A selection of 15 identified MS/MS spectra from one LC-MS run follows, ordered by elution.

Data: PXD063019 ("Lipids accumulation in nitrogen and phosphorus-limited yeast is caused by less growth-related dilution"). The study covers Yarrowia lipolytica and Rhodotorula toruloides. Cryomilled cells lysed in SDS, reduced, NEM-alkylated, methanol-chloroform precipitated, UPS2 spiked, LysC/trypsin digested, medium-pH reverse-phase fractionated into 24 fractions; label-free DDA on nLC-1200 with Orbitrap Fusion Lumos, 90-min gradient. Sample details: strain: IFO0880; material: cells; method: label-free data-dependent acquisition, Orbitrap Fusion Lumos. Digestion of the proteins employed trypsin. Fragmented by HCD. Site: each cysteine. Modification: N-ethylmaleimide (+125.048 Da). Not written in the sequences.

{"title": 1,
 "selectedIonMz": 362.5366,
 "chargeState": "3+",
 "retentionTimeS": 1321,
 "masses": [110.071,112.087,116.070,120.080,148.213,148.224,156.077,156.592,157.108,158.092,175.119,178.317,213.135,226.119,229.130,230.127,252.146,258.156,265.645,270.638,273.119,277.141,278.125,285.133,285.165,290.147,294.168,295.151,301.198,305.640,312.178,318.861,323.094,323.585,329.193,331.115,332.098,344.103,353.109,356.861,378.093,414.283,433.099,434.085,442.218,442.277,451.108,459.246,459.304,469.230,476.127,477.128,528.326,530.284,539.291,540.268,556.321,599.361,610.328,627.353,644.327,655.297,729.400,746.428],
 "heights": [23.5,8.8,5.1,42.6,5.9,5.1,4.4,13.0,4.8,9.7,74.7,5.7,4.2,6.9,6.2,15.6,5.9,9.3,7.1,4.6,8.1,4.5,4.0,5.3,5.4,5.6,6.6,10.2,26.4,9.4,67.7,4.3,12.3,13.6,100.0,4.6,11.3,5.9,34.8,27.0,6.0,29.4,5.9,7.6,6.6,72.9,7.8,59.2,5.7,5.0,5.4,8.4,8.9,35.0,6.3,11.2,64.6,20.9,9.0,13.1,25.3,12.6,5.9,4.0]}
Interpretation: RTALNAFHR - very strong
Fragment assignments: 110.071 = imm(H), 112.087 = imm(R-NH3), 120.080 = imm(F), 156.592 = y2++, 157.108 = y1-H2O, 158.092 = y1-NH3, 175.119 = y1, 230.127 = y3++, 258.156 = b2, 265.645 = y4++, 285.133 = int(FH), 294.168 = y2-H2O, 295.151 = y2-NH3, 301.198 = a3, 312.178 = y2, 329.193 = b3, 356.861 = p-NH3+++, 414.283 = a4, 442.218 = y3-NH3, 442.277 = b4, 459.246 = y3, 528.326 = a5, 530.284 = y4, 539.291 = b5-NH3, 556.321 = b5, 599.361 = a6, 610.328 = b6-NH3, 627.353 = b6, 644.327 = y5

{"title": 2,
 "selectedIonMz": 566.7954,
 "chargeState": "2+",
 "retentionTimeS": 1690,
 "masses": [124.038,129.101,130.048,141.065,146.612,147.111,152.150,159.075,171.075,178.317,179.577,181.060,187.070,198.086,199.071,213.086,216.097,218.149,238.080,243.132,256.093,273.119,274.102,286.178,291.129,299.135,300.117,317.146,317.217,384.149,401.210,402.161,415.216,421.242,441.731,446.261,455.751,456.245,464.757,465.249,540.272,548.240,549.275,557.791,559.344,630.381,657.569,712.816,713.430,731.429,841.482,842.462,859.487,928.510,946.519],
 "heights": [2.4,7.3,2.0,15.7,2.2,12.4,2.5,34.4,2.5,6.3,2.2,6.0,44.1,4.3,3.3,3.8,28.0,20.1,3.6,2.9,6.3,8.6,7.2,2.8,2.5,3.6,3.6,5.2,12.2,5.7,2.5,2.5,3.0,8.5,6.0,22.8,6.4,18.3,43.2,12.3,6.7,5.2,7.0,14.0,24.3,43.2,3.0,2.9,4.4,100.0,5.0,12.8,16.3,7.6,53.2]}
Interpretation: GESQTAIEVAK - very strong
Fragment assignments: 129.101 = y1-H2O, 147.111 = y1, 159.075 = a2, 187.070 = b2, 198.086 = int(SQ-H2O), 216.097 = int(SQ), 218.149 = y2, 243.132 = int(IE), 256.093 = b3-H2O, 274.102 = b3, 299.135 = int(SQT-H2O), 317.146 = int(SQT), 317.217 = y3, 384.149 = b4-H2O, 402.161 = b4, 415.216 = int(TAIE), 421.242 = y8-H2O++, 446.261 = y4, 464.757 = y9-H2O++, 465.249 = y9-NH3++, 557.791 = p-H2O++, 559.344 = y5, 630.381 = y6, 731.429 = y7, 841.482 = y8-H2O, 842.462 = y8-NH3, 859.487 = y8, 928.510 = y9-H2O, 946.519 = y9

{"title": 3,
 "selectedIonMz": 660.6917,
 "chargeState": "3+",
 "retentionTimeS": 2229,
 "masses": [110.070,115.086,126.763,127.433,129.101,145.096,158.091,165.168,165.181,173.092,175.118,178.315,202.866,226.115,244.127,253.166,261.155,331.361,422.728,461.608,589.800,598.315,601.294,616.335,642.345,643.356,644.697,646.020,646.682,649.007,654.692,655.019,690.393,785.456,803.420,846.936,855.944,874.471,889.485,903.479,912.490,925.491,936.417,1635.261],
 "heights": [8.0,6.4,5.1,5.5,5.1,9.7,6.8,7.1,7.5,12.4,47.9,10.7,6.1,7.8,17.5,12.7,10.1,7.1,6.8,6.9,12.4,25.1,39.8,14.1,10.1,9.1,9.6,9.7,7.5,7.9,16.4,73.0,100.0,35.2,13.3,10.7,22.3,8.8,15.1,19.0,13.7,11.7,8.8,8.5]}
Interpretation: LRESDTSLHRPALESLR - strong
Fragment assignments: 110.070 = imm(H), 158.091 = y1-NH3, 175.118 = y1, 244.127 = y4-NH3++, 253.166 = b2-NH3, 589.800 = b10-NH3++, 598.315 = b10++, 601.294 = b5, 654.692 = p-H2O+++, 655.019 = p-NH3+++, 690.393 = y12++, 785.456 = y7, 803.420 = b14++, 846.936 = b15++, 855.944 = y15++, 903.479 = b16++

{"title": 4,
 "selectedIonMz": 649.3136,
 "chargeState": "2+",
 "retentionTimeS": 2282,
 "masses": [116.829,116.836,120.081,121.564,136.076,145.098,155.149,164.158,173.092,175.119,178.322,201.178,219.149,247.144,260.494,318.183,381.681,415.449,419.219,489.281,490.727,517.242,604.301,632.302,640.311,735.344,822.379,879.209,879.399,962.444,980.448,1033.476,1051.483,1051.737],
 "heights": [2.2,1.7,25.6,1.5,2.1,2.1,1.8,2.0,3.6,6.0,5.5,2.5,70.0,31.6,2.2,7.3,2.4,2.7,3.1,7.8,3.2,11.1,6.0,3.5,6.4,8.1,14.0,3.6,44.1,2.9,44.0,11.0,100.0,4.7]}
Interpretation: FVATGSMDNTVR - very strong
Fragment assignments: 120.081 = imm(F), 145.098 = int(AT-CO), 173.092 = int(AT), 175.119 = y1, 219.149 = a2, 247.144 = b2, 318.183 = b3, 489.281 = y4, 490.727 = y9++, 517.242 = y10-H2O++, 604.301 = y5, 640.311 = p-H2O++, 735.344 = y6, 822.379 = y7, 879.399 = y8, 962.444 = y9-H2O, 980.448 = y9, 1033.476 = y10-H2O, 1051.483 = y10

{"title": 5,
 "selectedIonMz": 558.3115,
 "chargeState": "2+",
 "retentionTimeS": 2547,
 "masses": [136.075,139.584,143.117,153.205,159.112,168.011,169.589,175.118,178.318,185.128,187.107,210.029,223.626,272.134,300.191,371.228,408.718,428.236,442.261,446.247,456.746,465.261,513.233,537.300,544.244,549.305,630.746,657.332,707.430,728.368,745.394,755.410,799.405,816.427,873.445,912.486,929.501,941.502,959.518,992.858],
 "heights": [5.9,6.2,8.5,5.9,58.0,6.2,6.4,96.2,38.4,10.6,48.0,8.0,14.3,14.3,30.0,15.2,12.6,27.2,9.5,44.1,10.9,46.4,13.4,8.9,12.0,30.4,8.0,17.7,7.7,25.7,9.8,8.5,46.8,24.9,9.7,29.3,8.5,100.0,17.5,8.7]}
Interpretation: SVLAALDRDR - very strong
Fragment assignments: 159.112 = a2, 175.118 = y1, 185.128 = int(LA), 187.107 = b2, 272.134 = y2-H2O, 300.191 = b3, 371.228 = b4, 408.718 = y7++, 428.236 = y3-H2O, 442.261 = b5, 446.247 = y3, 456.746 = y8-NH3++, 465.261 = y8++, 544.244 = y4-NH3, 549.305 = p-H2O++, 657.332 = y5-NH3, 728.368 = y6-NH3, 745.394 = y6, 799.405 = y7-NH3, 816.427 = y7, 912.486 = y8-NH3, 941.502 = b9

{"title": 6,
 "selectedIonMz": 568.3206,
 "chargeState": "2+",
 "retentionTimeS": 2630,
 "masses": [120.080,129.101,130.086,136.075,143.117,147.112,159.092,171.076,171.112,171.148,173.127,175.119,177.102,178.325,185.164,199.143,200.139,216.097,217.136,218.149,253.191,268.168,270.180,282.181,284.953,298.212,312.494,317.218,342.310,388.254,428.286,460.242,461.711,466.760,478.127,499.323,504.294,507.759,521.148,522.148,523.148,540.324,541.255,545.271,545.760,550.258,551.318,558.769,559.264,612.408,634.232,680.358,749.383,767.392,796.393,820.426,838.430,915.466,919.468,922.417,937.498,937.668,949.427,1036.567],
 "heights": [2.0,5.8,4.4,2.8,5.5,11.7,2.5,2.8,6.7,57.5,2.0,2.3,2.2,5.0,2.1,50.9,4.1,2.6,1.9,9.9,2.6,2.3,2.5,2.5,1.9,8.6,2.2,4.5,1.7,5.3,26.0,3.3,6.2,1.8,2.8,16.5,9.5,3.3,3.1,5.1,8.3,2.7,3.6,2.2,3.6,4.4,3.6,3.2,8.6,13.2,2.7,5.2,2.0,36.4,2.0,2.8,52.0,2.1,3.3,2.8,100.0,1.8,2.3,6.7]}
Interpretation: VVVASEYAGIK - very strong
Fragment assignments: 129.101 = y1-H2O, 130.086 = y1-NH3, 136.075 = imm(Y), 143.117 = int(VA-CO), 147.112 = y1, 171.112 = int(VA), 171.148 = a2, 199.143 = b2, 270.180 = int(VVA), 298.212 = b3, 317.218 = y3, 388.254 = y4, 460.242 = y9-H2O++, 551.318 = y5, 680.358 = y6, 749.383 = y7-H2O, 767.392 = y7, 820.426 = y8-H2O, 838.430 = y8, 937.498 = y9, 1036.567 = y10

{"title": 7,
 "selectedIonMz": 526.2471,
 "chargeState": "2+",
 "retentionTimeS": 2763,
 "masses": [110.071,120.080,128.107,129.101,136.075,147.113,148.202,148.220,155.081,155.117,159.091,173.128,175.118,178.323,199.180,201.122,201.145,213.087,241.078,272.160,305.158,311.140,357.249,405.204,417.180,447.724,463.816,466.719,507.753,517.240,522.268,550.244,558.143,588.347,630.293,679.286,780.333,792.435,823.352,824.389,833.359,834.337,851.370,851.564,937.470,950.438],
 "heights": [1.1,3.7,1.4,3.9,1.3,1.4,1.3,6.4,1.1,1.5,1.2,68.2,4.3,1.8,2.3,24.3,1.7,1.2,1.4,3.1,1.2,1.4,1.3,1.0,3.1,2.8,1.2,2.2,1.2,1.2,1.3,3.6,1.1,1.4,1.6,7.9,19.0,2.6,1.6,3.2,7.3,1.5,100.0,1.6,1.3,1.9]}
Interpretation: TVATECFR - very strong
Fragment assignments: 120.080 = imm(F), 173.128 = a2, 175.118 = y1, 201.122 = b2, 272.160 = b3, 305.158 = y2-NH3, 417.180 = y6-H2O++, 466.719 = y7-H2O++, 517.240 = p-H2O++, 550.244 = y3, 679.286 = y4, 780.333 = y5, 833.359 = y6-H2O, 834.337 = y6-NH3, 851.370 = y6, 950.438 = y7

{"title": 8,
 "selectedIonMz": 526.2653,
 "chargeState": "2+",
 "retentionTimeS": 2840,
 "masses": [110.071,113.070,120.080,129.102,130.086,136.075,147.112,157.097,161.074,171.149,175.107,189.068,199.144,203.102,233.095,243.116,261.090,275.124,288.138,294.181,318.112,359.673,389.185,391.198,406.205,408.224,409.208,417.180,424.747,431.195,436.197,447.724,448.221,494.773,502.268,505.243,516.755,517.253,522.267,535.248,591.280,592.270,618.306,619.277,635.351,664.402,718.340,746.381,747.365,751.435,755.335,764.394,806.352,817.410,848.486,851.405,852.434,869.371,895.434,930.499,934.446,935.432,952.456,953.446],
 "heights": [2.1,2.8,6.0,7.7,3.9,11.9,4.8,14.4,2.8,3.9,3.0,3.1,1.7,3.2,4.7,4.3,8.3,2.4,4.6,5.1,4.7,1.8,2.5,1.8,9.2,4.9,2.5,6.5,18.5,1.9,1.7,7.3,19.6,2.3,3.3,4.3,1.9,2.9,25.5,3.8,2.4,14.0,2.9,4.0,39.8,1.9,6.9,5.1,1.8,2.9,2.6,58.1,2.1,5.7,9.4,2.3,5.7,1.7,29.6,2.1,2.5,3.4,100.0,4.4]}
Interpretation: VGMEINNFK - very strong
Fragment assignments: 120.080 = imm(F), 129.102 = a2, 130.086 = y1-NH3, 147.112 = y1, 157.097 = b2, 161.074 = int(GM-CO), 189.068 = int(GM), 233.095 = int(ME-CO), 261.090 = int(ME), 288.138 = b3, 294.181 = y2, 318.112 = int(GME), 389.185 = a4, 391.198 = y3-NH3, 408.224 = y3, 417.180 = b4, 431.195 = int(GMEI), 448.221 = y7++, 505.243 = y4-NH3, 522.267 = y4, 635.351 = y5, 746.381 = y6-H2O, 747.365 = y6-NH3, 764.394 = y6, 895.434 = y7, 934.446 = y8-H2O, 935.432 = y8-NH3, 952.456 = y8

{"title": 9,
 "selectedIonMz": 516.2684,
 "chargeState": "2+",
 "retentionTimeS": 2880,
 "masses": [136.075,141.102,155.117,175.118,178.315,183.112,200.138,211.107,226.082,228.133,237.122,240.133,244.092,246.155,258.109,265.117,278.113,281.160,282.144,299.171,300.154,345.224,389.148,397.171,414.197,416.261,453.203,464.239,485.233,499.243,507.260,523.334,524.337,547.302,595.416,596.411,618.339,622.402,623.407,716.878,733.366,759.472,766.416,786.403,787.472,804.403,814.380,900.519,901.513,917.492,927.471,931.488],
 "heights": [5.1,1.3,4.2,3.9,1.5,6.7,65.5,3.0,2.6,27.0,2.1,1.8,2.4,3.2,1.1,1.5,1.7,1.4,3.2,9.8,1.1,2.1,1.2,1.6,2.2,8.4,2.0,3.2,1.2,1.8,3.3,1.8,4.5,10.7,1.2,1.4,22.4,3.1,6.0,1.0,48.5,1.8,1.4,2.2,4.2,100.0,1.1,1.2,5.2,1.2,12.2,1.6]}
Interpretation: NLADAMAVAR - very strong
Fragment assignments: 175.118 = y1, 200.138 = a2, 211.107 = b2-NH3, 228.133 = b2, 246.155 = y2, 258.109 = int(ADA), 281.160 = b3-H2O, 282.144 = b3-NH3, 299.171 = b3, 300.154 = int(LAD), 345.224 = y3, 389.148 = int(ADAM), 397.171 = b4-NH3, 414.197 = b4, 416.261 = y4, 485.233 = b5, 507.260 = p-H2O++, 547.302 = y5, 618.339 = y6, 733.366 = y7, 804.403 = y8, 917.492 = y9

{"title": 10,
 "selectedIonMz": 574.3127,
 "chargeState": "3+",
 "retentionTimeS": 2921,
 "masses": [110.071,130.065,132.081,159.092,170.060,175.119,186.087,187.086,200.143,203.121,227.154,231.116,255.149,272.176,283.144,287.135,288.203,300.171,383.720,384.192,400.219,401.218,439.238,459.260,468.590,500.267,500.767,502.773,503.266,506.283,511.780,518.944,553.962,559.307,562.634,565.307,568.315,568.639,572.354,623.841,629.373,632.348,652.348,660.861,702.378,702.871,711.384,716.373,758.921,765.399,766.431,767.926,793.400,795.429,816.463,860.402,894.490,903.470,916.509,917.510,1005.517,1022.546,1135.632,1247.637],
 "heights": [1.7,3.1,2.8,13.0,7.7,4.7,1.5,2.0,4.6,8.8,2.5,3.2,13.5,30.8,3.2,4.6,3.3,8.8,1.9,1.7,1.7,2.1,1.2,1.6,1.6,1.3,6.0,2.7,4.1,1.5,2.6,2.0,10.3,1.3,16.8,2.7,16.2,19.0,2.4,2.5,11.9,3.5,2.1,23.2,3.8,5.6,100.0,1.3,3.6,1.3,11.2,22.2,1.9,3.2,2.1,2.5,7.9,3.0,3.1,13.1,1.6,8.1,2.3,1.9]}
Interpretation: WLTGQIQQHGGQLVR - very strong
Fragment assignments: 110.071 = imm(H), 159.092 = imm(W), 175.119 = y1, 186.087 = int(GQ), 272.176 = a2, 287.135 = int(TGQ), 300.171 = b2, 383.720 = y7++, 400.219 = int(LTGQ), 401.218 = b3, 439.238 = y8-NH3++, 503.266 = y9-NH3++, 511.780 = y9++, 568.315 = y10++, 568.639 = p-NH3+++, 572.354 = y5, 623.841 = y11-NH3++, 629.373 = y6, 632.348 = y11++, 652.348 = y12-NH3++, 660.861 = y12++, 702.378 = y13-H2O++, 702.871 = y13-NH3++, 711.384 = y13++, 758.921 = y14-H2O++, 765.399 = b14-NH3++, 766.431 = y7, 767.926 = y14++, 894.490 = y8, 1005.517 = y9-NH3, 1022.546 = y9, 1135.632 = y10

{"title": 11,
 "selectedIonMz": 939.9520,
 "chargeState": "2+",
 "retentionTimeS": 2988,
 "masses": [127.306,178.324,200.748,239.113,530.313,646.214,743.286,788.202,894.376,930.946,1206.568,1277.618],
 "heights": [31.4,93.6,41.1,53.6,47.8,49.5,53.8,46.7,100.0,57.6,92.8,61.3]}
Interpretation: THSLYAPYVDSDLQNR - strong
Fragment assignments: 239.113 = b2, 530.313 = y4, 930.946 = p-H2O++, 1206.568 = y10, 1277.618 = y11

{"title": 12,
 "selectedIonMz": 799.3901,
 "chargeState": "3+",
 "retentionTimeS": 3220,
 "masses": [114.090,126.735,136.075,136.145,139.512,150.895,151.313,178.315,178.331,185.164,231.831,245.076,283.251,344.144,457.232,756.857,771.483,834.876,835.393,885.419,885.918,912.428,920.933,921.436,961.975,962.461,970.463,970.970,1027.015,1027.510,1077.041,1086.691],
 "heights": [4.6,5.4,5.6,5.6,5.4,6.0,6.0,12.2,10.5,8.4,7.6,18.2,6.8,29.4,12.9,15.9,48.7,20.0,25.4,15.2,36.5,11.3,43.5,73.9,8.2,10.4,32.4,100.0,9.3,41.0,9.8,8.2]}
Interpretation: EDVIVATGVGQHQMWAAQHYR - strong
Fragment assignments: 136.075 = imm(Y), 245.076 = b2, 344.144 = b3, 457.232 = b4, 756.857 = y12++, 885.419 = y15++, 912.428 = y16-NH3++, 920.933 = y16++, 921.436 = y16++ isotope, 961.975 = y17-NH3++, 970.463 = y17++, 1027.015 = y18++

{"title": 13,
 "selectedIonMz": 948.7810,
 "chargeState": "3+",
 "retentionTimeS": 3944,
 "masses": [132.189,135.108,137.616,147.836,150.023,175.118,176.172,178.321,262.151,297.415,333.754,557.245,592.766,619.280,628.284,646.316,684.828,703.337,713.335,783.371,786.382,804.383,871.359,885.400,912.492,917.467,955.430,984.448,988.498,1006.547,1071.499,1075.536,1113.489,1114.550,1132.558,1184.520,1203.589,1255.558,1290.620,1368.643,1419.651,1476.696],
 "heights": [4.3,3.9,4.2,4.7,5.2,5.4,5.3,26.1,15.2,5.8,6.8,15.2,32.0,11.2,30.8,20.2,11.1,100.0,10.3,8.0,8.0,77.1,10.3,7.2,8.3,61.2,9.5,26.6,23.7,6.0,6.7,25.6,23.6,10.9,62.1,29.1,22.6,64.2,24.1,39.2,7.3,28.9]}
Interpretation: AMAEHTTELEAAIGESAGSALTGPTGESR - very strong
Fragment assignments: 175.118 = y1, 262.151 = y2, 557.245 = b10++, 592.766 = b11++, 619.280 = b12-H2O++, 628.284 = b12++, 646.316 = y6, 684.828 = b13++, 703.337 = y7, 713.335 = b14++, 786.382 = y8-H2O, 804.383 = y8, 871.359 = b8, 885.400 = b18++, 917.467 = y9, 955.430 = b20-H2O++, 984.448 = b9, 988.498 = y10, 1071.499 = b22++, 1075.536 = y11, 1113.489 = b10, 1114.550 = y12-H2O, 1132.558 = y12, 1184.520 = b11, 1203.589 = y13, 1255.558 = b12, 1290.620 = y14, 1368.643 = b13, 1419.651 = y15, 1476.696 = y16

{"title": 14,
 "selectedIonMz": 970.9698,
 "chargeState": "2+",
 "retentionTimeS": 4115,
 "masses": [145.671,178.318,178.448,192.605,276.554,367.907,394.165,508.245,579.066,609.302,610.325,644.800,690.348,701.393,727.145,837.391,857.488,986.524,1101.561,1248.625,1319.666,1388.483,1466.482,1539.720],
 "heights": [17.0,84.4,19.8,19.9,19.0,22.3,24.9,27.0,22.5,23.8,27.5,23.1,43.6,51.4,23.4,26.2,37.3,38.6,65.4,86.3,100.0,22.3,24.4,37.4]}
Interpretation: VGTGSGYAFDEGVGLNLER - strong
Fragment assignments: 701.393 = y6, 857.488 = y8, 986.524 = y9, 1101.561 = y10, 1248.625 = y11, 1319.666 = y12, 1539.720 = y14

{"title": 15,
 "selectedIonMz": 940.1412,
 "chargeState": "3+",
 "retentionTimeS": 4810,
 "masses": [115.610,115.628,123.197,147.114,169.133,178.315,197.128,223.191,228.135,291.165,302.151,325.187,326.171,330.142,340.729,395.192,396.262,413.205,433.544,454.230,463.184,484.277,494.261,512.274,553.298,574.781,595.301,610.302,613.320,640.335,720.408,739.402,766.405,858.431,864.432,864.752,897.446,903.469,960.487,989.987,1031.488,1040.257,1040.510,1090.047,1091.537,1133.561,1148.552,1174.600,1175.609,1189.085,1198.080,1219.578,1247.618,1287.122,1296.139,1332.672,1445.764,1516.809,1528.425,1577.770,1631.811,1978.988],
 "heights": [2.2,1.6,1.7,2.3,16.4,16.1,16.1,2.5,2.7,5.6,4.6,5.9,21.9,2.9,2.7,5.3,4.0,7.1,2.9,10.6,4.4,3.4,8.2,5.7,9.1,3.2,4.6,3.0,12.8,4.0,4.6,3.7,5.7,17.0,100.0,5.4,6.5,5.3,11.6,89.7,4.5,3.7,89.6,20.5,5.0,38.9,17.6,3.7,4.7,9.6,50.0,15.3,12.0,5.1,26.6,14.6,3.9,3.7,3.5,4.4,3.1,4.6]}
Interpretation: AGVPVESVTPSYDAILAGMGHGGVVYSGK - very strong
Fragment assignments: 147.114 = y1, 169.133 = int(VP-CO), 197.128 = int(VP), 228.135 = b3, 291.165 = y3, 325.187 = b4, 326.171 = int(PVE), 413.205 = int(PVES), 454.230 = y4, 463.184 = int(PSYD), 512.274 = int(PVESV), 553.298 = b6, 574.781 = y12++, 610.302 = y13++, 613.320 = int(PVESVT), 640.335 = b7, 739.402 = b8, 766.405 = y8, 864.432 = y26+++, 903.469 = y9, 960.487 = y10, 989.987 = y20++, 1031.488 = y21-H2O++, 1040.510 = y21++, 1090.047 = y22++, 1091.537 = y11, 1133.561 = b24++, 1148.552 = y12, 1189.085 = y24-H2O++, 1198.080 = y24++, 1219.578 = y13, 1247.618 = y25++, 1287.122 = y26-H2O++, 1296.139 = y26++, 1332.672 = y14, 1445.764 = y15, 1516.809 = y16, 1631.811 = y17, 1978.988 = y20